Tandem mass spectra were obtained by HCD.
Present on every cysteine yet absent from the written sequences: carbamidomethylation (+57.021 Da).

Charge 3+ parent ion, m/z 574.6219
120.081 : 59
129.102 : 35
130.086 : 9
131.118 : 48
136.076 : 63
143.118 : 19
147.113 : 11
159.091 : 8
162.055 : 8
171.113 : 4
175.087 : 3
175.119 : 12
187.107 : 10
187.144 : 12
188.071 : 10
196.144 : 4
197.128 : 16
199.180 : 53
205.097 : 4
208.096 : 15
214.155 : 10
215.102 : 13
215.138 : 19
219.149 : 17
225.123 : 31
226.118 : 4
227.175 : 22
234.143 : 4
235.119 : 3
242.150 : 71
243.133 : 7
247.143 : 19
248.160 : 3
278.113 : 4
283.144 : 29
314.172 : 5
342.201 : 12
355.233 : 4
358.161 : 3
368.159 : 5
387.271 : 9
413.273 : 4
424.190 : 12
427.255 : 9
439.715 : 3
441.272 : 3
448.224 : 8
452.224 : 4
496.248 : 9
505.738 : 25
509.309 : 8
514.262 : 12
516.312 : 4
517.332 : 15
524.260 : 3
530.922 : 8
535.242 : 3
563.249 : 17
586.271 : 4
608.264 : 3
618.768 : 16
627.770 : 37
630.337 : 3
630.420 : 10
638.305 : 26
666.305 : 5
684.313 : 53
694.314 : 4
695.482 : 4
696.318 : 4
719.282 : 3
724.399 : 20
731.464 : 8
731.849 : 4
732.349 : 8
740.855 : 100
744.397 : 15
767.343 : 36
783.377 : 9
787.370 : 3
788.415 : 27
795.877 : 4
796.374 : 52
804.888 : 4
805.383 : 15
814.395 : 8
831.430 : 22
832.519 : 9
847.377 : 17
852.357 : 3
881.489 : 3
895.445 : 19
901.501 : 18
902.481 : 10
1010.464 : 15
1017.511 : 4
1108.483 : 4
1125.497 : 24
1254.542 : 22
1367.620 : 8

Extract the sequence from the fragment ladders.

Precursor: m/z 574.6219; charge: 3+; neutral mass: 1720.844 Da.

y ladder, starting at 19.018 for water plus a proton, read from the C-terminus:
y1 205.097: +186.079 = W
y2 368.159: +163.062 = Y
y3 524.260: +156.101 = R
y4 638.305: +114.045 = N
y5 767.343: +129.038 = E
y6 895.445: +128.102 = K
y7 1010.464: +115.019 = D
y8 1125.497: +115.033 = D
y9 1254.542: +129.045 = E
y10 1367.620: +113.078 = L/I
Between the last y ion and the whole peptide (MH+): 354.23 = a stretch of undetermined residues

Here is the b series, read from the N-terminus and starting from a proton (1.007):
b2 242.150: +241.143 = a mass that would fit L/I + Q
b3 355.233: +113.083 = L/I

Combined: <241.143>LLEDDKENRYW. These steps give only the mass of each gap. L = Leu or Ile.

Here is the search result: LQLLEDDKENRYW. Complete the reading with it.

The gap of 241.143 is LQ, calculated 241.143.
Total: 1720.842 Da calculated, 1720.844 Da from the precursor.

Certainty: secure, 99%
Matched peaks:
y1 +W: 205.097
y2 +Y: 368.159
y3 +R: 524.260
y4 +N: 638.305
y5 +E: 767.343
y6 +K: 895.445
y6++: 448.224
y7 +D: 1010.464
y7++: 505.738
y8 +D: 1125.497
y8++: 563.249
y9 +E: 1254.542
y9++: 627.770
y10 +L: 1367.620
y10++: 684.313
y11++ +L: 740.855
y12++ +Q: 804.888
b2 +LQ: 242.150
b3 +L: 355.233
y6-NH3++: 439.715
y8-NH3: 1108.483
y9-H2O++: 618.768
y11-H2O++: 731.849
y11-NH3++: 732.349
y12-H2O++: 795.877
y12-NH3++: 796.374
b2-NH3: 225.123
a2: 214.155
internal-LL-CO: 199.180
internal-LE-CO: 215.138
internal-LL: 227.175
internal-LE: 243.133
internal-LED: 358.161
immonium Y: 136.076
immonium W: 159.091